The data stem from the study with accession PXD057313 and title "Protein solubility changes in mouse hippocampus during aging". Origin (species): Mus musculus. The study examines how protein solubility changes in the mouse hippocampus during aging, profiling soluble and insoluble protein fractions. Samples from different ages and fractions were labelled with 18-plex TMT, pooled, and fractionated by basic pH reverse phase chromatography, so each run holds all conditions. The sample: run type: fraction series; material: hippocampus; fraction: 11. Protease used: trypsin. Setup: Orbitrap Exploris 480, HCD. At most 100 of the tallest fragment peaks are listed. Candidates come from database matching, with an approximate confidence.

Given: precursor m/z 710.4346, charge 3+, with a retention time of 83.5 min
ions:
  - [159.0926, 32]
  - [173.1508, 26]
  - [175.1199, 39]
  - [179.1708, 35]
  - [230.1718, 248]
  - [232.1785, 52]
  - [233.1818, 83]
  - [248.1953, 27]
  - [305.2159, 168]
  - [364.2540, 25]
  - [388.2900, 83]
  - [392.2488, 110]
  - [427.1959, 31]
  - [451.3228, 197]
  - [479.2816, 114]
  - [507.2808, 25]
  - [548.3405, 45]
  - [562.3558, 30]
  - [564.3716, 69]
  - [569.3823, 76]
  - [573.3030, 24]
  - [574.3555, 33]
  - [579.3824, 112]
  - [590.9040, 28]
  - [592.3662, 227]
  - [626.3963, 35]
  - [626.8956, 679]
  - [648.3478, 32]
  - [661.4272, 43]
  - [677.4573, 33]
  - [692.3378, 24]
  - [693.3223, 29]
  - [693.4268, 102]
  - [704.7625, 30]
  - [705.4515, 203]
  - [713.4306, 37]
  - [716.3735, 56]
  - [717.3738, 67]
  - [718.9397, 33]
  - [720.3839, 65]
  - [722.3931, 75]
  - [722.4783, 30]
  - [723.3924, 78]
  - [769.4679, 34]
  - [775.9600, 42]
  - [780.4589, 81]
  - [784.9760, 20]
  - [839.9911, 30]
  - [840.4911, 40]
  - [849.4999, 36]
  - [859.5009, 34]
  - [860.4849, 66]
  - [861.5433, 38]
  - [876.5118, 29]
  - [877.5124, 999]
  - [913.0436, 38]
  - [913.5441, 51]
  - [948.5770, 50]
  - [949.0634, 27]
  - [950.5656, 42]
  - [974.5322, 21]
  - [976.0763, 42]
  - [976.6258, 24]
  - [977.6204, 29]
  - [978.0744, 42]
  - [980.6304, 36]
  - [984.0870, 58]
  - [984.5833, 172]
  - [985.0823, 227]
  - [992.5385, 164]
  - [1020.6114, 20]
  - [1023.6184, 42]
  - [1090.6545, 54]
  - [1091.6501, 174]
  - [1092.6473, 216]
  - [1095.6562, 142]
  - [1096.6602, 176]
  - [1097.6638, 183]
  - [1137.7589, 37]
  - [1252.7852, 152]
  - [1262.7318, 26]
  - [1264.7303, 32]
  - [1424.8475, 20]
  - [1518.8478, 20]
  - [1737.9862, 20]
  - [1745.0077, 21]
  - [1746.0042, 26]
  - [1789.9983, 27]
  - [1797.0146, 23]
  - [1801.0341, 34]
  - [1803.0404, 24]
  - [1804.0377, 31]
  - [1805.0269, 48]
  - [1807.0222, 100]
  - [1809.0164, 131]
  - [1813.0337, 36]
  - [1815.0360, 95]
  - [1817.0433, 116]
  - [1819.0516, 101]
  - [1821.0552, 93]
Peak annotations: 305.2159 whole tag, 364.2540 a(1), 392.2488 b(1), 427.1959 internal PSNQ, 451.3228 y(1), 479.2816 b(2), 548.3405 internal K[TMTpro]D, 562.3558 y(2)-NH3, 564.3716 a(3), 569.3823 b(5)++, 574.3555 b(3)-H2O, 579.3824 y(2), 592.3662 b(3), 626.8956 b(6)++, 661.4272 internal IK[TMTpro]D, 677.4573 a(4), 693.4268 y(3), 704.7625 precursor-NH3+++, 705.4515 b(4), 718.9397 b(8)++, 769.4679 y(8)++, 775.9600 b(9)++, 780.4589 y(4), 839.9911 b(10)++, 840.4911 b(10)++ isotope, 859.5009 y(5)-H2O, 860.4849 y(5)-NH3, 877.5124 y(5), 974.5322 y(6)-H2O, 992.5385 y(6), 1137.7589 b(5), 1252.7852 b(6), 1424.8475 y(7)
What it could be:
  [TMTpro]-SSIIK[TMTpro]DPSNQK[TMTpro]: 99%
Theoretical neutral mass: 2128.2674 Da | Share of listed intensity explained: 49% | Backbone bonds with an ion: 10 of 10 | From protein: Inactive phospholipase C-like protein 1 (Plcl1, Q3USB7) | Position in protein: 77-87 | Protein's organism: Mus musculus | Measured neutral mass: 2128.282 Da | Order not fixed by the main ion series: none